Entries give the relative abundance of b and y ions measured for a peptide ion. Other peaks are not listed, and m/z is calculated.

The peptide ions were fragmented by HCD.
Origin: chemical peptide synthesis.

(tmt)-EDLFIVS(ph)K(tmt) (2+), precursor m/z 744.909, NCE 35
BEGIN PEAKS
pk 359.213 21 <b1+>
pk 376.276 78 <y1+>
pk 474.240 100 <b2+>
pk 543.274 6 <y2+>
pk 587.324 34 <b3+>
pk 734.392 58 <b4+>
pk 847.476 26 <b5+>
pk 946.545 12 <b6+>
pk 1015.579 14 <y6+>
END PEAKS

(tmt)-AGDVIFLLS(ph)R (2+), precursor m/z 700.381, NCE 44
BEGIN PEAKS
pk 175.119 33 <y1+>
pk 301.207 17 <b1+>
pk 473.256 100 <b3+>
pk 572.324 81 <b4+>
pk 685.408 69 <b5+>
pk 832.477 36 <b6+>
pk 945.561 9 <b7+>
END PEAKS

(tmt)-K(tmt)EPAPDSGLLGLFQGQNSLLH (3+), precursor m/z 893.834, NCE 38
BEGIN PEAKS
pk 156.077 100 <y1+>
pk 269.161 30 <y2+>
pk 294.218 3 <b1++>
pk 358.739 21 <b2++>
pk 382.245 5 <y3+>
pk 407.265 10 <b3++>
pk 442.784 29 <b4++>
pk 469.277 5 <y4+>
pk 491.310 3 <b5++>
pk 548.824 62 <b6++>
pk 583.320 8 <y5+>
pk 587.428 13 <b1+>
pk 592.340 16 <b7++>
pk 620.851 84 <b8++>
pk 677.393 76 <b9++>
pk 716.471 25 <b2+>
pk 733.935 37 <b10++>
pk 762.445 96 <b11++>
pk 768.400 9 <y7+>
pk 813.523 3 <b3+>
pk 818.987 37 <b12++>
pk 884.561 15 <b4+>
pk 892.522 10 <b13++>
pk 896.458 1 <y8+>
pk 956.551 5 <b14++>
pk 985.062 2 <b15++>
pk 1043.527 5 <y9+>
pk 1049.091 1 <b16++>
pk 1096.640 8 <b6+>
pk 1156.611 1 <y10+>
pk 1183.672 3 <b7+>
pk 1213.632 5 <y11+>
pk 1240.694 6 <b8+>
pk 1353.778 6 <b9+>
pk 1466.862 3 <b10+>
pk 1523.883 2 <b11+>
pk 1636.967 2 <b12+>
END PEAKS

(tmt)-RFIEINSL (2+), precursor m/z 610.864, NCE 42
BEGIN PEAKS
pk 132.102 16 <y1+>
pk 219.134 18 <y2+>
pk 386.271 14 <b1+>
pk 388.237 100 <b4++>
pk 444.779 12 <b5++>
pk 501.800 33 <b6++>
pk 533.340 5 <b2+>
pk 545.316 5 <b7++>
pk 646.424 6 <b3+>
pk 775.466 42 <b4+>
pk 888.550 7 <b5+>
pk 1002.593 7 <b6+>
END PEAKS

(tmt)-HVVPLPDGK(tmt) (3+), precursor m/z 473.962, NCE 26
BEGIN PEAKS
pk 233.652 2 <b2++>
pk 283.187 20 <b3++>
pk 323.192 100 <y4++>
pk 331.713 22 <b4++>
pk 367.229 16 <b1+>
pk 376.276 2 <y1+>
pk 379.734 2 <y5++>
pk 388.255 5 <b5++>
pk 428.260 6 <y6++>
pk 433.297 29 <y2+>
pk 466.298 23 <b2+>
pk 548.324 26 <y3+>
pk 565.366 90 <b3+>
pk 645.377 85 <y4+>
pk 662.419 3 <b4+>
pk 758.461 3 <y5+>
pk 775.503 30 <b5+>
pk 855.514 5 <y6+>
END PEAKS

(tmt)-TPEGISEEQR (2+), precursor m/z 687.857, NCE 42
BEGIN PEAKS
pk 175.119 63 <y1+>
pk 303.178 80 <y2+>
pk 331.218 78 <b1+>
pk 432.220 24 <y3+>
pk 522.751 2 <y9++>
pk 557.313 18 <b3+>
pk 561.263 6 <y4+>
pk 614.335 35 <b4+>
pk 648.295 15 <y5+>
pk 727.419 19 <b5+>
pk 761.379 5 <y6+>
pk 814.451 12 <b6+>
pk 818.400 53 <y7+>
pk 943.493 13 <b7+>
pk 947.443 14 <y8+>
pk 1044.496 100 <y9+>
pk 1072.536 8 <b8+>
END PEAKS

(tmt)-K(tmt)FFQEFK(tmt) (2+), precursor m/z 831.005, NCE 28
BEGIN PEAKS
pk 376.276 92 <y1+>
pk 505.315 5 <b4++>
pk 523.344 100 <y2+>
pk 569.837 21 <b5++>
pk 587.428 96 <b1+>
pk 643.371 9 <b6++>
pk 652.387 33 <y3+>
pk 734.497 39 <b2+>
pk 780.445 29 <y4+>
pk 881.565 24 <b3+>
pk 927.514 32 <y5+>
pk 1009.624 22 <b4+>
pk 1074.582 46 <y6+>
pk 1138.666 42 <b5+>
pk 1285.734 18 <b6+>
END PEAKS

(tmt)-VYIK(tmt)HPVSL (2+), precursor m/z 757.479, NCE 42
BEGIN PEAKS
pk 110.071 15 <imm. H>
pk 132.102 2 <y1+>
pk 219.134 13 <y2+>
pk 329.239 77 <b1+>
pk 415.255 13 <y4+>
pk 481.826 62 <b4++>
pk 492.302 100 <b2+>
pk 550.355 93 <b5++>
pk 552.314 10 <y5+>
pk 598.881 15 <b6++>
pk 605.386 51 <b3+>
pk 648.416 8 <b7++>
pk 909.572 8 <y6+>
pk 962.644 24 <b4+>
pk 1099.703 7 <b5+>
pk 1185.719 5 <y8+>
END PEAKS

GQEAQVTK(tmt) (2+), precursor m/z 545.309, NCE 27
BEGIN PEAKS
pk 186.087 34 <b2+>
pk 315.130 27 <b3+>
pk 352.729 5 <y4++>
pk 376.276 22 <y1+>
pk 386.167 16 <b4+>
pk 388.247 2 <y5++>
pk 452.769 5 <y6++>
pk 477.323 100 <y2+>
pk 514.226 12 <b5+>
pk 576.392 65 <y3+>
pk 613.294 18 <b6+>
pk 704.450 45 <y4+>
pk 714.342 5 <b7+>
pk 775.488 25 <y5+>
pk 904.530 12 <y6+>
END PEAKS

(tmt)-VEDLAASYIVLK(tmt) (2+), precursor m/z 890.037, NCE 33
BEGIN PEAKS
pk 329.239 42 <b1+>
pk 376.276 83 <y1+>
pk 458.281 28 <b2+>
pk 489.360 58 <y2+>
pk 573.308 100 <b3+>
pk 588.428 39 <y3+>
pk 686.392 27 <b4+>
pk 701.512 17 <y4+>
pk 757.429 30 <b5+>
pk 828.466 23 <b6+>
pk 864.576 11 <y5+>
pk 915.498 15 <b7+>
pk 951.608 16 <y6+>
pk 1022.645 13 <y7+>
pk 1078.562 9 <b8+>
pk 1093.682 12 <y8+>
pk 1191.646 13 <b9+>
pk 1206.766 16 <y9+>
pk 1290.714 10 <b10+>
pk 1321.793 4 <y10+>
pk 1403.798 4 <b11+>
pk 1450.835 5 <y11+>
END PEAKS

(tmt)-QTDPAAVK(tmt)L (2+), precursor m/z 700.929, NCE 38
BEGIN PEAKS
pk 330.236 16 <y4++>
pk 358.229 35 <b1+>
pk 459.276 10 <b2+>
pk 489.360 26 <y2+>
pk 574.303 100 <b3+>
pk 588.428 11 <y3+>
pk 635.382 10 <b8++>
pk 659.465 8 <y4+>
pk 730.502 3 <y5+>
pk 742.393 6 <b5+>
pk 813.430 10 <b6+>
pk 827.555 54 <y6+>
pk 912.499 7 <b7+>
pk 942.582 3 <y7+>
pk 1043.630 6 <y8+>
END PEAKS